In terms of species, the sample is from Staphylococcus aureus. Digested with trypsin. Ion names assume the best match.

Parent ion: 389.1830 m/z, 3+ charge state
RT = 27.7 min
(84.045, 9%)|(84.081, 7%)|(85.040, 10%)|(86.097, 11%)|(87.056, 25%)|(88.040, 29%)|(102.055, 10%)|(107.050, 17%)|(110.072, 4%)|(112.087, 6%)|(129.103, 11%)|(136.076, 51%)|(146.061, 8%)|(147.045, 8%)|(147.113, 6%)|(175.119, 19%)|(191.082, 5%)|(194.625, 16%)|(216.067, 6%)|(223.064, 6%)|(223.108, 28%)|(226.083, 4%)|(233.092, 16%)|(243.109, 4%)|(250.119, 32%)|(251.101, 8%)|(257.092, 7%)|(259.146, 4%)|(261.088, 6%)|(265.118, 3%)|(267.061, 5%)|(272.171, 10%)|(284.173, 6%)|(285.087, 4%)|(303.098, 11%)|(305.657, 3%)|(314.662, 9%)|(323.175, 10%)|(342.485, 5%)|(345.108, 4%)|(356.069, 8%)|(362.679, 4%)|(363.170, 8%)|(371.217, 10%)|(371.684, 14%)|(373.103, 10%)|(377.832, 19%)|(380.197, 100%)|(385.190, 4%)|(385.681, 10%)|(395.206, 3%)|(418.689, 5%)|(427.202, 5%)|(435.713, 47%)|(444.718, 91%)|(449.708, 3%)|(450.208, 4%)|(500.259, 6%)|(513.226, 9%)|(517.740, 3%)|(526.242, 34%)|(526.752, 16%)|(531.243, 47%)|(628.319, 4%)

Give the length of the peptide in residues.
9 residues long.

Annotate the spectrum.
175.119 [y1] | 194.625 [y3²⁺] | 259.146 [y4²⁺] | 323.175 [y5²⁺] | 380.197 [y6²⁺] | 444.718 [y7²⁺] | 371.217 [y3-NH3] | 500.259 [y4-NH3] | 628.319 [y5-NH3] | 314.662 [y5-NH3²⁺] | 371.684 [y6-NH3²⁺] | 435.713 [y7-H2O²⁺] | 517.740 [y8-NH3²⁺] | 261.088 [b2-NH3] | 87.056 [a1] | 250.119 [a2] | 243.109 [int. NQ] | 84.045 [E-H2O immonium] | 102.055 [E immonium] | 112.087 [R-NH3 immonium] | 136.076 [Y immonium]

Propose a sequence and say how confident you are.
* NYENQEGRR: almost certain

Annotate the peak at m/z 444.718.
The peak at m/z 444.718 is y7²⁺: the last 7 residues (ENQEGRR), charge 2+.

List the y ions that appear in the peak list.
y1, y3, y4, y5, y6 and y7.

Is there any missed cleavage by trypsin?
Yes, 1: after R8.